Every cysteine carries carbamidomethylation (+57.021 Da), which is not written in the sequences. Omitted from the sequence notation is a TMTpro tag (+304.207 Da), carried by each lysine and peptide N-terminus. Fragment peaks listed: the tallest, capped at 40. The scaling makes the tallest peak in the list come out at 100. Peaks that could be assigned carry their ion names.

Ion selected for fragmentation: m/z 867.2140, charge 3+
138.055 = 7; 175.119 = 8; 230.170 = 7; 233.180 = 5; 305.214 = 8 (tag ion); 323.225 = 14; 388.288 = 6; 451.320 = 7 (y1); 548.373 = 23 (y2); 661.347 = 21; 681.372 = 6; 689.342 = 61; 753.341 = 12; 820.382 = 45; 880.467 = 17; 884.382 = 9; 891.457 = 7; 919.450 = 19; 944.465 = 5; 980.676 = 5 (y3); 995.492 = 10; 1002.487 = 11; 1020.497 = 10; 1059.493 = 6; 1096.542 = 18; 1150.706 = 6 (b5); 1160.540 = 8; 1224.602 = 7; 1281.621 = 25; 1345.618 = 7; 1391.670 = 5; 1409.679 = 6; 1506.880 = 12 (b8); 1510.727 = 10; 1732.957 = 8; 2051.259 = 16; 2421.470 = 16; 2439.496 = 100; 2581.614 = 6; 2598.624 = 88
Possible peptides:
1. LKNGELENIKPK: good
Mods: only the fixed ones | Calculated monoisotopic mass: 2598.6215 Da | Precursor mass error: -0.5 ppm | Bond coverage: 5 of 11 | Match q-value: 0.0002 | Protein's organism: Rattus norvegicus | Residues whose order the peaks leave open: L1-E5, L6-N8

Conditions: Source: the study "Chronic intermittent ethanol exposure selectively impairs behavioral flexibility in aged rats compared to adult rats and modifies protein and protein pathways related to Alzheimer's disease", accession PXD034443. Organism: Rattus norvegicus. Experimental condition: material: hippocampus; time: aged (70 weeks old at start); tmt mix: ethanol gavage and water gavage rats; fraction: 16. The digestion used trypsin. Acquisition instrument: Q Exactive HF.